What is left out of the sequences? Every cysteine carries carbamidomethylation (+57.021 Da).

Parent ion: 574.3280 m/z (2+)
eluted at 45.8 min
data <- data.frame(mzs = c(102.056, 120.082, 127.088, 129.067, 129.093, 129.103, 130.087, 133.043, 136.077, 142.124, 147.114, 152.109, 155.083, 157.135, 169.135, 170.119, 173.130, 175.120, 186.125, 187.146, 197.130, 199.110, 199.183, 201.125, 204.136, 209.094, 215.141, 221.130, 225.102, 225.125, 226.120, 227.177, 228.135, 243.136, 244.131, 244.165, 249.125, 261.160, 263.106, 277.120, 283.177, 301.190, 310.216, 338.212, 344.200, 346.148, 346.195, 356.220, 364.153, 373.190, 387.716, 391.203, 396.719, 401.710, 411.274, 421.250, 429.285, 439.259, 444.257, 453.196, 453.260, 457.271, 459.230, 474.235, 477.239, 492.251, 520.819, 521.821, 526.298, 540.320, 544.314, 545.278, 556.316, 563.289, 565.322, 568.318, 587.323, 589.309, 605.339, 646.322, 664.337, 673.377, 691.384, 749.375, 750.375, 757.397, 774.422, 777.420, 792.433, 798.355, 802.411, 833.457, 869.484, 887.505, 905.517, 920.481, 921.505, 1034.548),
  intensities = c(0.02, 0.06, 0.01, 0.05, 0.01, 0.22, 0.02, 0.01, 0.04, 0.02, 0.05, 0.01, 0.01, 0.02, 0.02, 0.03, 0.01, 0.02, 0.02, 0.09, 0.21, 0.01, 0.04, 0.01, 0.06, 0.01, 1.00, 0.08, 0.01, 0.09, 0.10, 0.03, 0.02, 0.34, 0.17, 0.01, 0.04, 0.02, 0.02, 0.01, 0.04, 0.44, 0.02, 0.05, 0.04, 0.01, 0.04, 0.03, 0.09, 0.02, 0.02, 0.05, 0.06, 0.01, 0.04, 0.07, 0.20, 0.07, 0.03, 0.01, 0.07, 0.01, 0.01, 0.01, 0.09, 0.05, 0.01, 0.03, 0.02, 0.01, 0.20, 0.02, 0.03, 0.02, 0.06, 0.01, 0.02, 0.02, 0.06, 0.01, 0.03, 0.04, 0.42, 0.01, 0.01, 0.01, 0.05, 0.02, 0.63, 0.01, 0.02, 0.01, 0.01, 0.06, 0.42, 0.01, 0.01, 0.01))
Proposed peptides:
- EILTFDKPGK: firm
Chemical formula: C53H86N12O16
Monoisotopic mass: 1146.6285 Da
Precursor error: +11.3 ppm
Labelled peaks:
215.141: a_2+
792.433: y_7+
301.190: y_3+
691.384: y_6+
905.517: y_8+
243.136: b_2+
129.103: y_1-H2O+
429.285: y_4+
544.314: y_5+
244.131: DK internal
364.153: TFD internal
477.239: LTFD internal
225.125: b_2-H2O+
221.130: TF-CO internal
439.259: b_4-H2O+
453.260: y_8++
887.505: y_8-H2O+
396.719: y_7++
565.322: prec-H2O++
120.082: immonium F
204.136: y_2+
774.422: y_7-H2O+
338.212: b_3-H2O+
147.114: y_1+
391.203: FDK internal
492.251: TFDK internal
249.125: TF internal
411.274: y_4-H2O+
346.195: y_6++
283.177: y_3-H2O+
199.183: IL-CO internal
673.377: y_6-H2O+
356.220: b_3+
444.257: y_8-H2O++
227.177: IL internal
526.298: y_5-H2O+
102.056: a_1+
130.087: y_1-NH3+
387.716: y_7-H2O++
186.125: y_2-H2O+
263.106: FD internal
127.088: PG-CO internal
457.271: b_4+
155.083: PG internal

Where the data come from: Protease for the digest: trypsin. Instrument: Orbitrap Fusion Lumos; fragmentation: HCD.